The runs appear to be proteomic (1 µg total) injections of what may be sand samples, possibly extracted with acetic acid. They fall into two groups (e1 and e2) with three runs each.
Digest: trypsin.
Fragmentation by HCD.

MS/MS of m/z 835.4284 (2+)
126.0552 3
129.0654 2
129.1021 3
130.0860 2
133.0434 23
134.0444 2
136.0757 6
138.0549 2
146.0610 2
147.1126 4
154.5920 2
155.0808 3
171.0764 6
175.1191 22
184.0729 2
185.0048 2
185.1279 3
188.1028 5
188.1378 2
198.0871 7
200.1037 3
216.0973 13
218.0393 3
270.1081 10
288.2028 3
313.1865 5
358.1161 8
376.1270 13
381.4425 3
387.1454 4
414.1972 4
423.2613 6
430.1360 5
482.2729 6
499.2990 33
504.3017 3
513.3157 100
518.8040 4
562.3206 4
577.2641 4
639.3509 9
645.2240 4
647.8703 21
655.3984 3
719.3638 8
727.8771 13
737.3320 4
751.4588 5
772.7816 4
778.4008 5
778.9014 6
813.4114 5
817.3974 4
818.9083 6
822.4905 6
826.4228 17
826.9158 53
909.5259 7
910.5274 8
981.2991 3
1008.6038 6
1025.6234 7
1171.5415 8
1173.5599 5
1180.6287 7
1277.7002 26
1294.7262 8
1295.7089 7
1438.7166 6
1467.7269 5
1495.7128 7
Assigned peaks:
- 175.1191: y1 +R
- 288.2028: y2 +I
- 499.2990: y5 +PGG
- 655.3984: y6 +R
- 1025.6234: y10
- 513.3157: y10++
- 1294.7262: y13 +PGD
- 647.8703: y13++
- 727.8771: y14++ +C(cam)
- 778.4008: y15++ +T
- 216.0973: b2 +NT
- 376.1270: b3 +C(cam)
- 645.2240: b6 +PGD
- 1171.5415: b11
- 1495.7128: b15
- 482.2729: y5-NH3
- 751.4588: y7-NH3
- 822.4905: y8-NH3
- 909.5259: y9-NH3
- 1008.6038: y10-NH3
- 504.3017: y10-H2O++
- 562.3206: y11-NH3++
- 1180.6287: y12-NH3
- 1277.7002: y13-NH3
- 639.3509: y13-NH3++
- 719.3638: y14-NH3++
- 198.0871: b2-H2O
- 358.1161: b3-H2O
- 577.2641: b11-H2O++
- 188.1028: a2
- 1467.7269: a15
- 826.4228: precursor-H2O++
- 826.9158: precursor-NH3++
- 155.0808: internal-PG
- 185.1279: internal-AL
- 270.1081: internal-PGD
- 430.1360: internal-C(cam)PGD
- 133.0434: imm(C(cam))
- 778.9014: y15++ M+1
- 910.5274: y9-NH3 M+1
Ranked matches:
1. NTC(cam)PGDVSALRPGGIR | 99%
PTMs: carbamidomethylation on C3
Chemical formula: C68H116N24O23S
Precursor error: +3.4 ppm
Explained intensity: 81%
Backbone bonds with an ion: 8 of 15
Precursor neutral mass: 1668.842 Da
Order not shown by the fragments: P4-D6, V7-L10, P12-G14